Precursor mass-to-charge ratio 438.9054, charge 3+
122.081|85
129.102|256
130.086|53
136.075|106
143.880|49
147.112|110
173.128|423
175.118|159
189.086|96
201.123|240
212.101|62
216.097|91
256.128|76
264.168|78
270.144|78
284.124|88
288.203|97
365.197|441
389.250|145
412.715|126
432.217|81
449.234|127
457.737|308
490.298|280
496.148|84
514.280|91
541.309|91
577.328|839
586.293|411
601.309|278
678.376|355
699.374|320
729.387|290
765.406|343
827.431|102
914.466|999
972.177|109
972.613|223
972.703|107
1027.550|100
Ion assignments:
914.466 → y8
173.128 → a2
586.293 → y5
699.374 → y6
457.737 → y8 2+
601.309 → y11 2+
129.102 → y1-H2O
201.123 → b2
449.234 → y4
147.112 → y1
827.431 → y7
1027.550 → y9
189.086 → ST internal
216.097 → SQ internal
514.280 → y9 2+
270.144 → b3-H2O
130.086 → y1-NH3
Possible identities:
1. ISSISQLHNSTK (confidence 0.99)
Mods: none | Calculated monoisotopic mass: 1313.6939 Da | Backbone bonds with an ion: 9 of 11 | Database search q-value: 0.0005 | Protein match: Uncharacterized protein (SS50377_16802, V6LFW0) | Organism: Spironucleus salmonicida | Order not fixed by the main ion series: N9-T11

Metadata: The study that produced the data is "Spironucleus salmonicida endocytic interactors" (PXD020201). In terms of species, the sample is from Spironucleus salmonicida. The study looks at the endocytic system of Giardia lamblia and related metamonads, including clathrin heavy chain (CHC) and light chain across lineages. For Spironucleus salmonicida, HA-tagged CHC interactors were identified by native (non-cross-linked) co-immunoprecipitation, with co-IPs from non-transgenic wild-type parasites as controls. The sample: extract: native anti-HA co-immunoprecipitation eluate. The proteins were cleaved with trypsin. Mass spectrometer used: Orbitrap Fusion Lumos.